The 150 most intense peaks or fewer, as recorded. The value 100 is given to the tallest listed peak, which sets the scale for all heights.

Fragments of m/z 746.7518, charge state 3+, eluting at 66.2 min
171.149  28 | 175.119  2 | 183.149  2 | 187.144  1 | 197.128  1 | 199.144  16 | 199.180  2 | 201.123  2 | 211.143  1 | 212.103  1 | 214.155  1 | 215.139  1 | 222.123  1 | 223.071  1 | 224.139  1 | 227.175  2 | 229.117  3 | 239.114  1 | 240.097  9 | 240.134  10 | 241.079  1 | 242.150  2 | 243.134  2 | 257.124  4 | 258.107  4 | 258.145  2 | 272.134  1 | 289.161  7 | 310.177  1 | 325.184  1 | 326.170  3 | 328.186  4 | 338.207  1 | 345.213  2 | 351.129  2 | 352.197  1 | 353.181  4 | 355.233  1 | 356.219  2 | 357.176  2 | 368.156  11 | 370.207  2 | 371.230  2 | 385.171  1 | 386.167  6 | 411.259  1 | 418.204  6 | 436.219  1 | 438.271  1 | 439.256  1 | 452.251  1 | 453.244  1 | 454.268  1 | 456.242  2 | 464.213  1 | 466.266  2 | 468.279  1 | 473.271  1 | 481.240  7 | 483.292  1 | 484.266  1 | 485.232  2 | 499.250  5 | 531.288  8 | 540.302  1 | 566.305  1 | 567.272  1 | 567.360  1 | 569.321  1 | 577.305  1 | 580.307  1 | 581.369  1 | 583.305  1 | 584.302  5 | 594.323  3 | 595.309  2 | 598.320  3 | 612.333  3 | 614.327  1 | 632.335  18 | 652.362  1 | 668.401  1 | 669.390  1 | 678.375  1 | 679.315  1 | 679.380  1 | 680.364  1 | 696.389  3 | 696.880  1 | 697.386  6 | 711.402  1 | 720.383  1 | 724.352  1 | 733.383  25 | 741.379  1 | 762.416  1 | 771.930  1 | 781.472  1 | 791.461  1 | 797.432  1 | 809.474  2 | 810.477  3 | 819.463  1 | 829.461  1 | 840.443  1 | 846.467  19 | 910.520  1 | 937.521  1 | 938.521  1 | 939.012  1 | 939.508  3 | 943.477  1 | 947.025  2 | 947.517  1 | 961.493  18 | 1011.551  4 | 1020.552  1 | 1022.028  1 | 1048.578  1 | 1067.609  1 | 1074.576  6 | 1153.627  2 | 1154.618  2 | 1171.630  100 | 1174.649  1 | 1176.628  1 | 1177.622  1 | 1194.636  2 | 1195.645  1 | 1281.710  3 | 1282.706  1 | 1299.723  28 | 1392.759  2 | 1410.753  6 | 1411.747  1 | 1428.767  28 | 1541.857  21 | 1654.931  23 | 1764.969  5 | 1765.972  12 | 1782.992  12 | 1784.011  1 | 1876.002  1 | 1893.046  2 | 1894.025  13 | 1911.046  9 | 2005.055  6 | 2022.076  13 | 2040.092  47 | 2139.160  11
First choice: VVEQQLIEKPLDLTTLENR
Match probability: 99%
Lower-ranked matches: nothing close
Mods: none
Elemental formula: C98H168N26O33
Matched intensity: 88%
Backbone bonds with an ion: 18 of 18
Protein's organism: Paramecium tetraurelia
Order not fixed by the main ion series: none
Identified fragments: a2 171.149, y1 175.119, int PL-CO 183.149, int LT-CO 187.144, int LT-H2O 197.128, b2 199.144, int LI-CO 199.180, int VE-CO 201.123, int PL 211.143, int QL-CO 214.155, int LT 215.139, int LI 227.175, int VE 229.117, int EQ-H2O 240.097, int EK-H2O 240.134, int QL 242.150, int IE 243.134, int QQ 257.124, int EQ 258.107, int EK 258.145, y2-NH3 272.134, y2 289.161, b3-H2O 310.177, int PLD 326.170, b3 328.186, int LIE-H2O 338.207, int QLI 355.233, int LIE 356.219, int VEQ 357.176, int EQQ-H2O 368.156, int QQL 370.207, int IEK 371.230, int EQQ 386.167, y3 418.204, int PLDL 439.256, int KPLD 454.268, b4 456.242, int IEKP 468.279, int QQLI 483.292, int VEQQ 485.232, int EQQL 499.250, y4 531.288, int PLDLT 540.302, b5-NH3 567.272, b5 584.302, y5-H2O 614.327, y5 632.335, a6 669.390, b6-H2O 679.380, b6-NH3 680.364, b6 697.386, y6 733.383, b7 810.477, y14-NH3^2 819.463, y7 846.467, b8 939.508, y8-H2O 943.477, y16-H2O^2 947.025, y8 961.493, y17-H2O^2 1011.551, y17^2 1020.552, b9 1067.609, y9 1074.576, y10-H2O 1153.627, y10 1171.630, y11-H2O 1281.710, y11-H2O M+1 1282.706, y11 1299.723, b12 1392.759, y12-H2O 1410.753, y12-H2O M+1 1411.747, y12 1428.767, y13 1541.857, y14 1654.931, y15-H2O 1764.969, y15-NH3 1765.972, y15 1782.992, y16-H2O 1893.046, y16-NH3 1894.025, y16 1911.046, y17-H2O 2022.076, y17 2040.092, y18 2139.160

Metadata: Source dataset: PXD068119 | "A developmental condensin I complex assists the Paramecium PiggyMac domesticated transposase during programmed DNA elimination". Species of origin: Paramecium tetraurelia. The peptides result from digestion with trypsin. What were the spectra measured on? timsTOF Pro 2.